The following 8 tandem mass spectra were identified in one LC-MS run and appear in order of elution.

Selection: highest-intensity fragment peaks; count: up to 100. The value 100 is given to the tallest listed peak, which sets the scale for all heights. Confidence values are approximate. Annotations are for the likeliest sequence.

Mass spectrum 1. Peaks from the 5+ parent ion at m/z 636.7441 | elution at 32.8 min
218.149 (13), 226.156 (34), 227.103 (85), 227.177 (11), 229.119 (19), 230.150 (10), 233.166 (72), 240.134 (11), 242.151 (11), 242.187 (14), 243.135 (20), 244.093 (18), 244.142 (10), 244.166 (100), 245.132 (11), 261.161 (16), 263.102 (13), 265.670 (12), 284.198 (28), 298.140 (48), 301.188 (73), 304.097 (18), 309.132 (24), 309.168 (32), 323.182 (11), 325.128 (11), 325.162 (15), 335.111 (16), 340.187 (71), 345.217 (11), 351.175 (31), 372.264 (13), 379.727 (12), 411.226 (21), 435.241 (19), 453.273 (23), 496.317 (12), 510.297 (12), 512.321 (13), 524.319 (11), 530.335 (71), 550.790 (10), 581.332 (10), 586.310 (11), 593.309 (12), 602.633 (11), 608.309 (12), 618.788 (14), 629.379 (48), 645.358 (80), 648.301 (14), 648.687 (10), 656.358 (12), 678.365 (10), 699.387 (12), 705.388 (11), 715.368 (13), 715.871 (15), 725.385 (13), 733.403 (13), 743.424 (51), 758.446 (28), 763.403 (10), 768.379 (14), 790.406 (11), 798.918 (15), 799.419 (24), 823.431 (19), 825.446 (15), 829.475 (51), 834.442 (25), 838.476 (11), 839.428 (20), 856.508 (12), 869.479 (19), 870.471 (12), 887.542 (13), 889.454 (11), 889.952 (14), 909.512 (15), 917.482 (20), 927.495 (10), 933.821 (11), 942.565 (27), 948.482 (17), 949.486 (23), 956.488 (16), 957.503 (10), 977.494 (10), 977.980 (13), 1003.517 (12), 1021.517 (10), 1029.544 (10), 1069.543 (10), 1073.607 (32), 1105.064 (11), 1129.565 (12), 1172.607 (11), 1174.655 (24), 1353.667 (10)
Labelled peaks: {"y2+": 244.166, "y6+": 645.358, "int. PEL": 340.187, "y5+": 530.335, "y8+": 829.475, "int. APE": 298.140, "y2-H2O+": 226.156, "y10+": 1073.607, "b3+": 284.198, "y7+": 758.446, "y9+": 942.565, "y16++": 834.442, "y15++ isotope": 799.419, "y11+": 1174.655, "int. PELL": 453.273, "int. IAPE": 411.226, "y15++": 798.918, "y16-H2O++": 825.446, "y17-NH3++": 889.952, "y5-H2O+": 512.321, "y3+": 372.264, "y12++": 656.358, "y21++": 1129.565, "y7++": 379.727, "b5+": 510.297, "y5++": 265.670, "y15-NH3++": 790.406, "y6++": 323.182, "int. AAV": 242.151, "y17-H2O++": 889.454, "y14++": 763.403}
Proposed peptides: {"VIAPELLGKEAFDQAAVDHTMIALDGTKPK picked at isotope +1": "highly likely, 90%", "VIAPELLGKEAFDQ[+0.9840]AAVDHTMIALDGTKPK": "less likely, 5%"}
A deamidated peptide is hard to tell from a heavier isotope of the unmodified one.
Elemental formula: C142H232N36O44S

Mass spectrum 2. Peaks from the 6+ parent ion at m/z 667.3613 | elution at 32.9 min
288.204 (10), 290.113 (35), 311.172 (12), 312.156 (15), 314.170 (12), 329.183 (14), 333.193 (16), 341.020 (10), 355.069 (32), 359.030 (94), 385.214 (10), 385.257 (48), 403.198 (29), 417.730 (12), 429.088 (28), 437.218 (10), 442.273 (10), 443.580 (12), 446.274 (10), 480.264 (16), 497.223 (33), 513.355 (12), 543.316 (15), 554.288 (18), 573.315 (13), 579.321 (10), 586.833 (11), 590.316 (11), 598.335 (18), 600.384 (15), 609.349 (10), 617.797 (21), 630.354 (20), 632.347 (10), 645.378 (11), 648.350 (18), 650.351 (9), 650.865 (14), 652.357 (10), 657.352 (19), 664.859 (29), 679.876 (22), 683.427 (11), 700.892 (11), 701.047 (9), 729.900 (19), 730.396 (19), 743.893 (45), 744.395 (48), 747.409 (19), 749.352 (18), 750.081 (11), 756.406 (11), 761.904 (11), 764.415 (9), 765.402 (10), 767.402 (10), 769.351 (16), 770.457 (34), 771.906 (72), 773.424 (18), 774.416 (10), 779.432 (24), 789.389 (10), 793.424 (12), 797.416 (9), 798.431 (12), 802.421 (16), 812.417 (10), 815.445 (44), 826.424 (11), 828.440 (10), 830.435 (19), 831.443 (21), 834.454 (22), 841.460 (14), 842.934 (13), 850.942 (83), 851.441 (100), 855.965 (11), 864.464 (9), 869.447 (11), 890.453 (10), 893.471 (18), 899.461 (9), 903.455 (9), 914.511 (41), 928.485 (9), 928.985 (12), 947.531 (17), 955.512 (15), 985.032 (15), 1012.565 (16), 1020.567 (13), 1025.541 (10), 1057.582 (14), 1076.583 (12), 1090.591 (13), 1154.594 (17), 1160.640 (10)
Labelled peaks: {"b15++ isotope": 851.441, "b15++": 850.942, "b13++ isotope": 744.395, "y3+": 385.257, "b13++": 743.893, "y7-CH4SO+": 770.457, "y7+": 834.454, "b12++": 679.876, "y6-NH3+": 730.396, "y13-CH4SO++": 729.900, "y6+": 747.409, "y14++": 830.435, "b11++": 598.335, "y17+++": 648.350, "y8+": 947.531, "y5+": 600.384, "int. VDP": 312.156, "int. VTGA": 329.183, "b6++": 314.170, "y4+": 513.355, "y9+": 1076.583, "b14++": 793.424, "y7++": 417.730, "y14-CH4SO++": 798.431, "y13++": 761.904, "int. LHAD": 437.218, "y2+": 288.204, "b22-H2O++": 1160.640, "b16-H2O++": 890.453, "b16++": 899.461, "y19+++": 701.047}
Proposed peptides: {"SAPNRTALLRDYQVDPVTGAVLHADLFEISM[+15.9949]SKPIR picked at isotope +2": "almost certain, 99%"}
Elemental formula: C176H286N50O54S

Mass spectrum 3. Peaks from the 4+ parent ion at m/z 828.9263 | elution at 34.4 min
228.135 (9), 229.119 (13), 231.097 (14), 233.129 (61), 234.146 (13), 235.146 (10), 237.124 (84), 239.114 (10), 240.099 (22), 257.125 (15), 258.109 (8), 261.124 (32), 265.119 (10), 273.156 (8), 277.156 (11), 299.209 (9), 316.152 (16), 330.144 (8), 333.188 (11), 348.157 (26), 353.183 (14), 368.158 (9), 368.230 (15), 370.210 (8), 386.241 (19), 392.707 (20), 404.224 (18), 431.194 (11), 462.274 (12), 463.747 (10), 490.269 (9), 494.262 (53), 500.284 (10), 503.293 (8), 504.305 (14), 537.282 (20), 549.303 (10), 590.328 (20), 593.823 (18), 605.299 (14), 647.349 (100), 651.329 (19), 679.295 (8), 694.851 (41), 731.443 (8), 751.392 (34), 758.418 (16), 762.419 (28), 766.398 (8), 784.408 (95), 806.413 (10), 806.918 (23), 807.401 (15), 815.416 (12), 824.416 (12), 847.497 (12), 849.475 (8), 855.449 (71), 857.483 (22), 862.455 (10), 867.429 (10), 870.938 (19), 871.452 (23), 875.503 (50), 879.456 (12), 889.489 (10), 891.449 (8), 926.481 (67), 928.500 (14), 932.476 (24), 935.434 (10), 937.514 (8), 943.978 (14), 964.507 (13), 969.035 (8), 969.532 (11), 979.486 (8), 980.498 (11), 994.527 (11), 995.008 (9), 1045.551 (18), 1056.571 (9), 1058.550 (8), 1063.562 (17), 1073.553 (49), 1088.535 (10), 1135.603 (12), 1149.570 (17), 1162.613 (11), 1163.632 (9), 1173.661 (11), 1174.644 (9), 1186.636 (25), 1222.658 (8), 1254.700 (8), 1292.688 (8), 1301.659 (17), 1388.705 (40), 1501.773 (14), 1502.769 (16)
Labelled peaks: {"y7+": 647.349, "y8+": 784.408, "y9+": 855.449, "y10+": 926.481, "int. PY-CO": 233.129, "b9+": 875.503, "y11+": 1073.553, "y14++": 694.851, "y14+": 1388.705, "y15++": 751.392, "int. PY": 261.124, "b8+": 762.419, "int. PYS": 348.157, "y12+": 1186.636, "y16-NH3++": 806.918, "int. EQ-H2O": 240.099, "b9-H2O+": 857.483, "y11++": 537.282, "y6+": 590.328, "y8++": 392.707, "y17-NH3++": 870.938, "y13++": 651.329, "b4+": 386.241, "y4+": 404.224, "y12++": 593.823, "y13+": 1301.659, "y15+ isotope": 1502.769, "int. LSD": 316.152, "b4-H2O+": 368.230, "int. QQ": 257.125, "y18++": 943.978, "y15+": 1501.773, "int. TE": 231.097, "int. DL": 229.119, "y16++": 815.416, "y17++": 879.456, "b11+": 1135.603, "int. IY": 277.156, "y3+": 333.188, "b5+": 549.303, "y16-H2O++": 806.413, "y10++": 463.747, "y21++": 1088.535, "int. GGL": 228.135, "int. PYS-H2O": 330.144, "b12+": 1222.658, "int. QQL": 370.210, "b3+": 273.156, "int. EQ": 258.109, "int. PYSTTE": 679.295, "y8-H2O+": 766.398, "y5+": 503.293}
Proposed peptides: {"GSKIYVGGLPYSTTEQQLSDLFAAHGSVASAR picked at isotope +2": "almost certain, 99%"}
Elemental formula: C146H228N40O48

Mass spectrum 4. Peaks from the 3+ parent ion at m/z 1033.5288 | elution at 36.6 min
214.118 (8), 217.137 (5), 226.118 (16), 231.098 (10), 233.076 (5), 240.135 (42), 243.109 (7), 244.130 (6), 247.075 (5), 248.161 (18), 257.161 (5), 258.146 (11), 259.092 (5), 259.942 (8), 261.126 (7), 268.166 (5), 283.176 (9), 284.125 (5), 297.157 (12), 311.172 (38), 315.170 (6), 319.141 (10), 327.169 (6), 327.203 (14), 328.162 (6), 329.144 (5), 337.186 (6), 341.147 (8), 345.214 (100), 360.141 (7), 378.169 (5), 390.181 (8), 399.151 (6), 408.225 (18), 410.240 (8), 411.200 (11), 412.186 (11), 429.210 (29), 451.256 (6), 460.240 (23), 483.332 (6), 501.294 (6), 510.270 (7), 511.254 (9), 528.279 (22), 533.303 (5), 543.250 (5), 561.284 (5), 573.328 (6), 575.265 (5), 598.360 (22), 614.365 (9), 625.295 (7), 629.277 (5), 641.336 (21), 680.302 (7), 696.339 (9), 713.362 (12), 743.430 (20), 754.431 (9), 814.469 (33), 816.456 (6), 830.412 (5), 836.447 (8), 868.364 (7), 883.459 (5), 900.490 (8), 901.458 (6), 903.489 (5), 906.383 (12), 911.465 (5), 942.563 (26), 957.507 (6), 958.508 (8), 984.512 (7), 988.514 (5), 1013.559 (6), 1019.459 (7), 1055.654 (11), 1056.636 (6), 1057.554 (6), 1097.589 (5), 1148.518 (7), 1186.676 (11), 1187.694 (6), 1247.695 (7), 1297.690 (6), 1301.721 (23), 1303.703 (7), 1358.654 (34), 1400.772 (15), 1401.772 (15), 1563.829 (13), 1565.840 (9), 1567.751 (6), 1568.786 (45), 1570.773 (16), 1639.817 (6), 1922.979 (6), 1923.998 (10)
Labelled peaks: {"y3+": 345.214, "y8+": 814.469, "b4+": 429.210, "y9+": 942.563, "y12+": 1301.721, "y4+": 460.240, "b5+": 528.279, "y7+": 743.430, "y2+": 248.161, "y13+ isotope": 1401.772, "y13+": 1400.772, "y3-H2O+": 327.203, "y14+": 1563.829, "b3-H2O+": 297.157, "b7+": 713.362, "y11+": 1186.676, "b4-H2O+": 411.200, "b4-NH3+": 412.186, "y10+": 1055.654, "int. TE": 231.098, "int. GFN": 319.141, "y17+ isotope": 1923.998, "b7-NH3+": 696.339, "b5-NH3+": 511.254, "int. NV": 214.118, "int. NAGF": 390.181, "int. TEE": 360.141, "b5-H2O+": 510.270, "int. NAG": 243.109, "b6-NH3+": 625.295, "int. DK": 244.130, "int. NVN": 328.162, "y5+": 573.328, "b3+": 315.170, "y17+": 1922.979, "y16++": 911.465, "b11-NH3++": 543.250, "int. KAG": 257.161, "int. YVD": 378.169, "y18-H2O++": 988.514, "int. DM": 247.075, "int. EE": 259.092}
Proposed peptides: {"ADKNVNAGFNAATEEYVDMIKAGIIDPTK picked at isotope +3": "highly likely, 95%"}
Elemental formula: C135H215N35O46S

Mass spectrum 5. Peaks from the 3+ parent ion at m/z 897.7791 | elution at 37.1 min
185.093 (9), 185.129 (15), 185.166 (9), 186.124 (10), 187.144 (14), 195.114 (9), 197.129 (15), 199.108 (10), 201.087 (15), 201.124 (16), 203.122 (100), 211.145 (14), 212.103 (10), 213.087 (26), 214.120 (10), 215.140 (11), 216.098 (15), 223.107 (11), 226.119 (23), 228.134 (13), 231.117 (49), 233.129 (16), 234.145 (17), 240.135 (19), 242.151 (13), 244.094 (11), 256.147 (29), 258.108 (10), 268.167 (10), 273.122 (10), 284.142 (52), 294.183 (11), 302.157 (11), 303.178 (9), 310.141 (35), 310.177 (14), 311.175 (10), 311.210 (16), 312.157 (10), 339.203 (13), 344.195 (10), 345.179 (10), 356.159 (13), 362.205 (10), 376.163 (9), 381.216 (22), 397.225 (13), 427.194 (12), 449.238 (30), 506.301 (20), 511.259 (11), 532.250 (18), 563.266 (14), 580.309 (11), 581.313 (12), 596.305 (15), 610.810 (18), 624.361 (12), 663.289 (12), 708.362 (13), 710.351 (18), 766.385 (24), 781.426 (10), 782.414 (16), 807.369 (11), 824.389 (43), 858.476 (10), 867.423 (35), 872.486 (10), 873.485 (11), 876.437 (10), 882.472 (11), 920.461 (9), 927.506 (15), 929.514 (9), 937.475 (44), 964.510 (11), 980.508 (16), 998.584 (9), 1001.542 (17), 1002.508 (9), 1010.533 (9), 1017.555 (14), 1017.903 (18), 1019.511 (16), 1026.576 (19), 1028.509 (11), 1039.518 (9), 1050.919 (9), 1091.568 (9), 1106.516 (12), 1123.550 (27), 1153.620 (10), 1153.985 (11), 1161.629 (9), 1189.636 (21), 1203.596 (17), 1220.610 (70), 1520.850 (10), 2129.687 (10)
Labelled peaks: {"a2+": 203.122, "y10+": 1220.610, "b3-H2O+": 284.142, "b2+": 231.117, "y8+": 937.475, "y7+": 824.389, "y4+": 449.238, "y9+": 1123.550, "y10++": 610.810, "y6+": 710.351, "b5+": 532.250, "y10-NH3+": 1203.596, "y2+": 234.145, "y5+": 596.305, "int. PWL": 397.225, "b6+": 663.289, "b10+": 1106.516, "y7-NH3+": 807.369, "b3+": 302.157, "y3+": 362.205, "y3-NH3+": 345.179, "y3-H2O+": 344.195, "y8-NH3+": 920.461, "int. NNF": 376.163}
Proposed peptides: {"MVAETMVKESLSYPWLNNFSQSK picked at isotope +2": "almost certain, 99%"}
Elemental formula: C120H185N29O37S2

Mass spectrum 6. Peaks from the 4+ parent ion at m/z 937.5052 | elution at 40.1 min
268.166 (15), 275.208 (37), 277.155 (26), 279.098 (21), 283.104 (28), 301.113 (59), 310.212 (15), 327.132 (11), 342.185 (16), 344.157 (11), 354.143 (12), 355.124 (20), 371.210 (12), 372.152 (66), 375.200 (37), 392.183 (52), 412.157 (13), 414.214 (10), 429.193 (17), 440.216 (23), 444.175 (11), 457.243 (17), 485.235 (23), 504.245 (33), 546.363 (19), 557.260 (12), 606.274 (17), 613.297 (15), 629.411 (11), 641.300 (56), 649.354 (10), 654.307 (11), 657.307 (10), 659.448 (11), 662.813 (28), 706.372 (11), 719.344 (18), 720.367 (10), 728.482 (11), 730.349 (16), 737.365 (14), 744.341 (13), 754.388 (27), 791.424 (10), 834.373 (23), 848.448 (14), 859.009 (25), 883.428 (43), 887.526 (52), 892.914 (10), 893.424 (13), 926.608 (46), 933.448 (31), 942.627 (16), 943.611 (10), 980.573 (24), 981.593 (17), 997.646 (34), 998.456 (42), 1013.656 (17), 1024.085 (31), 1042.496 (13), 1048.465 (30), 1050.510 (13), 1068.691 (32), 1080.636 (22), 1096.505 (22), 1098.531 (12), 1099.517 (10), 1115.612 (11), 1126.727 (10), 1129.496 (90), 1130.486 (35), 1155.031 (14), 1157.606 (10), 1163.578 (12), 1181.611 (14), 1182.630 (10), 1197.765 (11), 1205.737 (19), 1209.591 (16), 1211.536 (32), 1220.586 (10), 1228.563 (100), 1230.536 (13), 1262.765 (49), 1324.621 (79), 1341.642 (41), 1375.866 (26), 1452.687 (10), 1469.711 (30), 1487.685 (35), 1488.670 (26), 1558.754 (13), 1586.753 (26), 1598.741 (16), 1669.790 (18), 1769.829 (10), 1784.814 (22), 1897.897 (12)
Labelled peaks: {"b11+": 1324.621, "y18++": 887.526, "b3+": 392.183, "y13+": 1262.765, "y9+": 926.608, "y2+": 275.208, "b12+": 1487.685, "y10+": 997.646, "y11+": 1068.691, "y20++": 1024.085, "b8+": 933.448, "b11++": 662.813, "y14+": 1375.866, "b13+": 1586.753, "b2+": 277.155, "y17++": 859.009, "y19++": 980.573, "b9+": 1096.505, "y21++": 1080.636, "y5+": 546.363, "y12+": 1205.737, "b5+": 606.274, "int. PMI": 342.185, "b10+": 1209.591, "int. PAV": 268.166, "b12++": 744.341, "a13+": 1558.754, "y6+": 659.448, "b11-NH3++": 654.307, "int. PMILGH": 649.354, "b15-NH3+": 1769.829}
Proposed peptides: {"LYDVDGNRYLDYVLSWGPMILGHAAPAVISAIKK picked at isotope +1": "almost certain, 99%"}
Elemental formula: C174H269N43O47S

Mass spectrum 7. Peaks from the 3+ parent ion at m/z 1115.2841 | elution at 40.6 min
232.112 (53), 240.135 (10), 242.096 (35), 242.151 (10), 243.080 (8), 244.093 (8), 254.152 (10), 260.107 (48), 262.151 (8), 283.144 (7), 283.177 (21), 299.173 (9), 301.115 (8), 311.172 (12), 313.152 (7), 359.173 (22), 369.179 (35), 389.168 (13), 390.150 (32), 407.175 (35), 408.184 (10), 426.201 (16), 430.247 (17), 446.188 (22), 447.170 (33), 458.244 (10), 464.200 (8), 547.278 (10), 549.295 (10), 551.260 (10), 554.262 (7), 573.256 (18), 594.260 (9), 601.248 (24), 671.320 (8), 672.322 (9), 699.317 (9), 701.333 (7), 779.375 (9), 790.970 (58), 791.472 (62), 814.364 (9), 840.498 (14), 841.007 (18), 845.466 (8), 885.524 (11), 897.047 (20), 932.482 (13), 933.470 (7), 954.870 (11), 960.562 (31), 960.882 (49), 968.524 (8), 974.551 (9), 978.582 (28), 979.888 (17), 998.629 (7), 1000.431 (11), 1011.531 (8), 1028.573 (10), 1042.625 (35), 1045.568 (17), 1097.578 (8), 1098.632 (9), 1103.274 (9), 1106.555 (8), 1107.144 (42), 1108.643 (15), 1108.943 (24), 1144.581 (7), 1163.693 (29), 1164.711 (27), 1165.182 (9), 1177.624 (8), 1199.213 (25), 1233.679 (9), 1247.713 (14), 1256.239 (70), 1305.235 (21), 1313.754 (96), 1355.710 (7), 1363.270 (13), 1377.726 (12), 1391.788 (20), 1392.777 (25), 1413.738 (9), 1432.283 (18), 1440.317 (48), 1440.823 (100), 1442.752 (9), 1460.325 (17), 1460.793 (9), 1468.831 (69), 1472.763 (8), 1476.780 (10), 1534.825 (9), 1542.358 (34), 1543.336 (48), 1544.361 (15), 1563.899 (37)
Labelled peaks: {"y25++ isotope": 1440.823, "y22++": 1313.754, "y21++": 1256.239, "y26++": 1468.831, "y13++ isotope": 791.472, "y13++": 790.970, "a2+": 232.112, "b2+": 260.107, "y25++": 1440.317, "y18++": 1107.144, "y13-NH3+": 1563.899, "b2-H2O+": 242.096, "y17++": 1042.625, "b3+": 407.175, "int. PGVD": 369.179, "y27++": 1542.358, "b4-NH3+": 447.170, "b3-NH3+": 390.150, "y19++": 1163.693, "y16++": 978.582, "y20++": 1199.213, "b6-NH3+": 601.248, "prec-H2O+++": 1108.943, "b4-H2O+": 446.188, "int. FGPG": 359.173, "y22-NH3++": 1305.235, "y24++": 1391.788, "y15++": 897.047, "y14++ isotope": 841.007, "y26-NH3++": 1460.325, "y14++": 840.498, "y21-NH3++": 1247.713, "y23++": 1363.270, "b3-H2O+": 389.168, "int. GPGV": 311.172, "b10-NH3+": 1000.431, "y7+": 885.524, "int. LQ": 242.151, "int. PGV": 254.152, "y27+++": 1028.573, "b8-H2O+": 814.364, "int. NAI": 299.173, "b7-H2O+": 699.317, "y18-NH3++": 1098.632, "b2-NH3+": 243.080, "int. DNA": 301.115, "b4+": 464.200, "int. PGVDNA": 554.262, "y8+": 998.629}
Proposed peptides: {"QMFGPGVDNAIEKYLVPSRELLAVLQLWR picked at isotope +1": "almost certain, 99%"}
Elemental formula: C154H244N40O41S

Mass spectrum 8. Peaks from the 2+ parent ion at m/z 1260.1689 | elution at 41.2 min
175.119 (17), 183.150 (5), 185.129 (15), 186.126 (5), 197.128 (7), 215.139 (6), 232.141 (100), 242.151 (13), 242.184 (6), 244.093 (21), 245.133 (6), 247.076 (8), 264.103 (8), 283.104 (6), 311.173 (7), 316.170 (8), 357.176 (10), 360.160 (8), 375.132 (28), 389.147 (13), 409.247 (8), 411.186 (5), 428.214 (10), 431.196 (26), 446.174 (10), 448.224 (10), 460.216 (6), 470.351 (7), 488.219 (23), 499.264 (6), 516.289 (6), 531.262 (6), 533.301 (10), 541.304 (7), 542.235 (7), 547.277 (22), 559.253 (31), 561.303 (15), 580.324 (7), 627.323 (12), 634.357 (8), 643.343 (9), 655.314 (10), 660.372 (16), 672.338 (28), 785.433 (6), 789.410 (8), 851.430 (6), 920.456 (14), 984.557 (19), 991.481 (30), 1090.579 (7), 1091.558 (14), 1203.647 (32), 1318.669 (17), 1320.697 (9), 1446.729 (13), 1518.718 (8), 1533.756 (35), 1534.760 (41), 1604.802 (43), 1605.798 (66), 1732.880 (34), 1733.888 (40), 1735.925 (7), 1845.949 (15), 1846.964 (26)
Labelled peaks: {"y2+": 232.141, "y15+ isotope": 1605.798, "y15+": 1604.802, "y14+ isotope": 1534.760, "y16+ isotope": 1733.888, "y14+": 1533.756, "y16+": 1732.880, "y11+": 1203.647, "b5+": 559.253, "y9+": 991.481, "b6+": 672.338, "int. MDQ": 375.132, "b4+": 431.196, "y17+ isotope": 1846.964, "int. LMDQ": 488.219, "int. DQ": 244.093, "b9+": 984.557, "y12+": 1318.669, "y1+": 175.119, "y6+": 660.372, "y17+": 1845.949, "y5+": 561.303, "b2+": 185.129, "y8+": 920.456, "int. QI": 242.151, "y13+": 1446.729, "b6-NH3+": 655.314, "int. DQI": 357.176, "y6-NH3+": 643.343, "b3+": 316.170, "int. MD": 247.076, "y7+": 789.410, "int. LMD": 360.160, "b5-NH3+": 542.235, "int. TL-H2O": 197.128, "a5+": 531.262, "int. LM": 245.133, "int. IK": 242.184, "int. TL": 215.139, "b7+": 785.433}
Proposed peptides: {"ALMDQIIKASQDLVAMEVTLDGR picked at isotope +2": "almost certain, 99%"}
Elemental formula: C107H185N29O36S2

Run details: The sample material stems from Nitrospira moscoviensis. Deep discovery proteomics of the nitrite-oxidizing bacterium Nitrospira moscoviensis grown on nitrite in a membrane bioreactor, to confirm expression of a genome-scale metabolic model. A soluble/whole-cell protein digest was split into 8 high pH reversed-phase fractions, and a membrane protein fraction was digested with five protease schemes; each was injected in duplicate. Sample details: strain: M-1; genome: NZ_CP011801.1; material: cells; medium: NOB mineral salts medium with nitrite; setting: membrane bioreactor, steady state; extract: membrane protein fraction (DDM solubilised). Proteins were cut into peptides with trypsin. Instrument of acquisition: Q Exactive.